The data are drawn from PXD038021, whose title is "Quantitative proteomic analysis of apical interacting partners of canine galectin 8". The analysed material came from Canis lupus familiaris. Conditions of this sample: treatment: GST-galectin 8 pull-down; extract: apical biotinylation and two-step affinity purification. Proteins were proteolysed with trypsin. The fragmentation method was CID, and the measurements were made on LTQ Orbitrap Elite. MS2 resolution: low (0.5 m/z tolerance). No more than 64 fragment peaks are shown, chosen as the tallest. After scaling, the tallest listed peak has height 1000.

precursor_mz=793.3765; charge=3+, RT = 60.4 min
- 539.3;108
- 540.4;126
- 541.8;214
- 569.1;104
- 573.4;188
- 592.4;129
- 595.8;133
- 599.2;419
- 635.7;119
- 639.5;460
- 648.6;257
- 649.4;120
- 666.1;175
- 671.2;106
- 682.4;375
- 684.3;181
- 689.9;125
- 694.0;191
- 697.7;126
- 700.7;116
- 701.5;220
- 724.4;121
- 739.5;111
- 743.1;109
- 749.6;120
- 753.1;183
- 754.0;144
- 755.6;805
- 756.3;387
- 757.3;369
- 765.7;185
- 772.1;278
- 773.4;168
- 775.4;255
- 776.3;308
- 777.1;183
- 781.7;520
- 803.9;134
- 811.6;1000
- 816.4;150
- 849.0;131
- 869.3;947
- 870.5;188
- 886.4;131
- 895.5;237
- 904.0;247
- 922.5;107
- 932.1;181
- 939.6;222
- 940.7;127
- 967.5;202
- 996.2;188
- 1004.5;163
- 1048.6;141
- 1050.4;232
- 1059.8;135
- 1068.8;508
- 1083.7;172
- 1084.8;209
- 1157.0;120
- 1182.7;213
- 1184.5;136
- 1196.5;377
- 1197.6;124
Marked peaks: 599.2 [y10++]; 648.6 [y11++]; 682.4 [y5]; 755.6 [y13++]; 756.3 [b7]; 811.6 [y6 or y14++]; 849.0 [b16++]; 869.3 [b8]; 870.5 [b8 iso1]; 904.0 [y16++]; 939.6 [y17++]; 967.5 [y8]; 1083.7 [b10]; 1182.7 [b11]; 1196.5 [y10]; 1197.6 [y10 iso1]
Putative peptide: DQQEAALLDVVNDGVEDLRC(+47.98)K (prob. 0.55)